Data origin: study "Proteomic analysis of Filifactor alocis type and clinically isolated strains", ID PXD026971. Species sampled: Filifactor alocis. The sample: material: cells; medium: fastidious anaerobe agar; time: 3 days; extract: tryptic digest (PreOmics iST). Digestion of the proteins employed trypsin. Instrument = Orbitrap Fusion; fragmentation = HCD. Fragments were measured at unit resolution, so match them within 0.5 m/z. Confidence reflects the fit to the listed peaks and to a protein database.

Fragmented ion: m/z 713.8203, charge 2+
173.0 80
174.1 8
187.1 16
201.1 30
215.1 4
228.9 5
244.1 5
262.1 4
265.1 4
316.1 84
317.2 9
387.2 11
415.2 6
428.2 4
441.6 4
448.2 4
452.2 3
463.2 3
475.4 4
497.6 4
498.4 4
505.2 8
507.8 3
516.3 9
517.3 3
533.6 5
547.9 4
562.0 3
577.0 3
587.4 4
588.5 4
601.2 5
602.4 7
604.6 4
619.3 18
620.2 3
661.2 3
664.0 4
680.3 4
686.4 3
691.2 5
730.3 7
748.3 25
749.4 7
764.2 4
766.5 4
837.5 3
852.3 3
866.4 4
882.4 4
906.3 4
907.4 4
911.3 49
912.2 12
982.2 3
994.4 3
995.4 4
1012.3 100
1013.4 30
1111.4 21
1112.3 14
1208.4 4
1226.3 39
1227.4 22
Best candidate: SLDVTYENGGEDK
Confidence: very strong, 99%
Modified residues: none | Monoisotopic mass: 1425.6260 Da | Protein: RNA polymerase sigma-70 factor, sigma-B/F/G subfamily (HMPREF0389_01178, D6GSU1) | Protein positions: 176-188 | Species: Filifactor alocis | Order not fixed by the main ion series: S1-L2, G10-E11, D12-K13
Ion assignments:
173.0 80 a2
174.1 8 unknown
187.1 16 unknown
201.1 30 b2
215.1 4 unknown
228.9 5 unknown
244.1 5 y2-H2O
262.1 4 y2
265.1 4 unknown
316.1 84 b3
317.2 9 unknown
387.2 11 a4
415.2 6 b4
428.2 4 unknown
441.6 4 unknown
448.2 4 y4
452.2 3 unknown
463.2 3 unknown
475.4 4 unknown
497.6 4 unknown
498.4 4 unknown
505.2 8 y5
507.8 3 unknown
516.3 9 b5
517.3 3 b5 M+1
533.6 5 unknown
547.9 4 unknown
562.0 3 unknown
577.0 3 unknown
587.4 4 unknown
588.5 4 unknown
601.2 5 y6-H2O
602.4 7 unknown
604.6 4 unknown
619.3 18 y6
620.2 3 y6 M+1
661.2 3 unknown
664.0 4 unknown
680.3 4 unknown
686.4 3 unknown
691.2 5 unknown
730.3 7 y7-H2O
748.3 25 y7
749.4 7 y7 M+1
764.2 4 unknown
766.5 4 unknown
837.5 3 unknown
852.3 3 unknown
866.4 4 unknown
882.4 4 unknown
906.3 4 unknown
907.4 4 unknown
911.3 49 y8
912.2 12 y8 M+1
982.2 3 unknown
994.4 3 y9-H2O
995.4 4 y9-NH3
1012.3 100 y9
1013.4 30 y9 M+1
1111.4 21 y10
1112.3 14 y10 M+1
1208.4 4 y11-H2O
1226.3 39 y11
1227.4 22 y11 M+1